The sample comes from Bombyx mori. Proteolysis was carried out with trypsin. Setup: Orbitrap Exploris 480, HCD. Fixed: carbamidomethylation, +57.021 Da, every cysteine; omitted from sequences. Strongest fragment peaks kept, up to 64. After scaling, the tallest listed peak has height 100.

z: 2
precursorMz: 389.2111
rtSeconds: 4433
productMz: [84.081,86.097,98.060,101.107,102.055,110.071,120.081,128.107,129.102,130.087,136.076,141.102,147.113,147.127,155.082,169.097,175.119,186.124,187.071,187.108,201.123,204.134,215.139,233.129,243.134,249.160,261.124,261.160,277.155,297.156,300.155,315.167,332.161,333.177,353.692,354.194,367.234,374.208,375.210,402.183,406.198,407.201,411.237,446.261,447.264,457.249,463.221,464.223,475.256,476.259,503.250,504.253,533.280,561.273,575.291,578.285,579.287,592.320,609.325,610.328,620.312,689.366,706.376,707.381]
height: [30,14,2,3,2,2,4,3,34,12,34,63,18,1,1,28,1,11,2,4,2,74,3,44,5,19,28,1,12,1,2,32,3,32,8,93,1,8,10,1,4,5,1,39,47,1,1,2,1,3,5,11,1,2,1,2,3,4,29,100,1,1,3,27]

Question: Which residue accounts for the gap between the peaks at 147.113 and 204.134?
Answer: Subtraction gives 57.021, which matches the residue mass of glycine (G) (57.021).

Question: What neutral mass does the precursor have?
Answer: A neutral mass of 776.408 Da follows from (m/z − 1.00728) × 2.

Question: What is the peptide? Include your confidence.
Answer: APYLEGK
Est. probability: 99%

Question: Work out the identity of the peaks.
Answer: 84.081: imm. K-NH3; 86.097: imm. L/I; 101.107: imm. K; 102.055: imm. E; 129.102: y1-H2O; 130.087: y1-NH3; 136.076: imm. Y; 141.102: a2; 147.113: y1; 169.097: b2; 186.124: y2-H2O; 187.071: internal EG; 187.108: y2-NH3; 204.134: y2; 215.139: internal LE-CO; 233.129: internal PY-CO; 243.134: internal LE; 249.160: internal YL-CO; 261.124: internal PY; 277.155: internal YL; 300.155: internal LEG; 315.167: y3-H2O; 332.161: b3; 333.177: y3; 353.692: y6(2+); 374.208: internal PYL; 406.198: internal YLE; 446.261: y4; 463.221: internal YLEG; 503.250: internal PYLE; 609.325: y5; 706.376: y6

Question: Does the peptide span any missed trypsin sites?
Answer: No.

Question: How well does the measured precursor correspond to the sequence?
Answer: The calculated m/z is 389.2107, so the error is +1.0 ppm.